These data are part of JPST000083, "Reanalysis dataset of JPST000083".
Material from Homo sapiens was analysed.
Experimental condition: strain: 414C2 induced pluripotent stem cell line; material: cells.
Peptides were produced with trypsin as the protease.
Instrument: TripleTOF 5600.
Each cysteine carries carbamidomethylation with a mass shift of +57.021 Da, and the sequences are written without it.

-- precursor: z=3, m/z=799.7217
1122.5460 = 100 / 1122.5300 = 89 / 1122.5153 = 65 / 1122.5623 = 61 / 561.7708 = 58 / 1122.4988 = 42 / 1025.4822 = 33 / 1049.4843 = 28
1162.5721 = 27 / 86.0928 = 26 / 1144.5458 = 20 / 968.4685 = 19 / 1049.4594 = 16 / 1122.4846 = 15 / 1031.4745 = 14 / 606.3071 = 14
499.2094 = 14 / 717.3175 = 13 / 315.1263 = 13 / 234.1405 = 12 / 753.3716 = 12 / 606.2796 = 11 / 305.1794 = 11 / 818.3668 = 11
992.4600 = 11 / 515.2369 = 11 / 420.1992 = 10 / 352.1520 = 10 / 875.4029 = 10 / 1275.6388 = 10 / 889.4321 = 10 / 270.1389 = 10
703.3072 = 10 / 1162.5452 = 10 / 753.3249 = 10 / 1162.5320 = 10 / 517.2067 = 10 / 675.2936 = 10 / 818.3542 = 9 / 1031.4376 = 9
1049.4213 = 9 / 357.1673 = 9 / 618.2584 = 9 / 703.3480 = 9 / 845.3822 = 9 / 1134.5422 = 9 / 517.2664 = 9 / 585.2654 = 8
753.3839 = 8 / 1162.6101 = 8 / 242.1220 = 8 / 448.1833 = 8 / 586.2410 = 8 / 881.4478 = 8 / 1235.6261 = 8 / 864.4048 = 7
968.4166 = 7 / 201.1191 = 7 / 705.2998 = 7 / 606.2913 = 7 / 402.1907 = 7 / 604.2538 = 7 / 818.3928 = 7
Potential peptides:
1. SSLSCSLQEGLIPGSQFWDASK	0.90
Mods: only the fixed ones
Molecular formula: C104H161N27O36S
Matched intensity: 31%
Neutral mass: 2396.143 Da
Order taken from the database: S1-E9, G14-Q16, W18-D19, S21-K22
Explained peaks:
234.1405: y2
305.1794: y3
402.1907: y4-H2O
517.2067: b5-H2O
561.7708: y10++
606.2913: y5
703.3480: y13++
717.3175: b7-H2O
753.3716: y6
845.3822: b8-H2O
864.4048: y7-NH3
1025.4822: y9
1031.4376: b10-H2O
1049.4594: b10
1122.5153: y10
1144.5458: b11-H2O
1162.5452: b11
1235.6261: y11
1275.6388: b12